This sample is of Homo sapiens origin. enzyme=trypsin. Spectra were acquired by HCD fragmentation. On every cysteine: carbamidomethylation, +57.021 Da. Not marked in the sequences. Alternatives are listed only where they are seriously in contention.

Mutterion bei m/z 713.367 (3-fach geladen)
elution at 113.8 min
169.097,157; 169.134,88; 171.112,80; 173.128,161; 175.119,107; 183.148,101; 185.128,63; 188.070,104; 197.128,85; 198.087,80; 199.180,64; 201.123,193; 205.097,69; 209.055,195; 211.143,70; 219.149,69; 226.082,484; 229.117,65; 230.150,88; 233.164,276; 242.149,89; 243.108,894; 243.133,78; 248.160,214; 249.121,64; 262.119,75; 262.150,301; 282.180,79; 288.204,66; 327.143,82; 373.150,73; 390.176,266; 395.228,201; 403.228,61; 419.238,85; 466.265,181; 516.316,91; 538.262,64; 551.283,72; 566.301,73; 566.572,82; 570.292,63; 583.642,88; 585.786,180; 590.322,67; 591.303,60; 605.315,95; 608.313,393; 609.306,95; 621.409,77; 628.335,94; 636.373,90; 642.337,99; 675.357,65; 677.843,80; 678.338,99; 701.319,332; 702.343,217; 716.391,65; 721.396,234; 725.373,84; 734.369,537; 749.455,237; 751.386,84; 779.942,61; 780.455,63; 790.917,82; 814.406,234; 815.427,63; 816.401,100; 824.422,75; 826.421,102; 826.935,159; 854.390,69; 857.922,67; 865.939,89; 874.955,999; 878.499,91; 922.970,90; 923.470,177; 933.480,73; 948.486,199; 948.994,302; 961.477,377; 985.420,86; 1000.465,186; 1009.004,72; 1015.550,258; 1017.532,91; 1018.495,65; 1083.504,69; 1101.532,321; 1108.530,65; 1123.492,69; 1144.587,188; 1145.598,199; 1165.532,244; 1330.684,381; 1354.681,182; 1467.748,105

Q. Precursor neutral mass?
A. 2137.079 Da. Working: subtract the proton mass 1.00728 from the m/z, then multiply by 3.

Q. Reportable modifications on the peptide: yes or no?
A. No, none to report.

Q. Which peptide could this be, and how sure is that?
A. {"NQFPALHWEHELGLAFTK": "99%"}

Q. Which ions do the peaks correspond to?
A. b2-17 at 226.08 | y2-18 at 230.15 | int(GLA) at 242.15 | b2 at 243.11 | y2 at 248.16 | int(PAL) at 282.18 | b3-17 at 373.15 | b3 at 390.18 | y3 at 395.23 | int(PALH) at 419.24 | y4 at 466.27 | y15^3 at 583.64 | int(PALHW) at 605.32 | y6 at 636.37 | y12-18^2 at 725.37 | y12^2 at 734.37 | y7 at 749.46 | y13^2 at 790.92 | y14^2 at 826.42 | y15-18^2 at 865.94 | y15^2 at 874.96 | y8 at 878.50 | y16^2 at 948.49 | y16^2 13C at 948.99 | y9 at 1015.55 | y10 at 1144.59 | y10 13C at 1145.60 | y11 at 1330.68 | y12 at 1467.75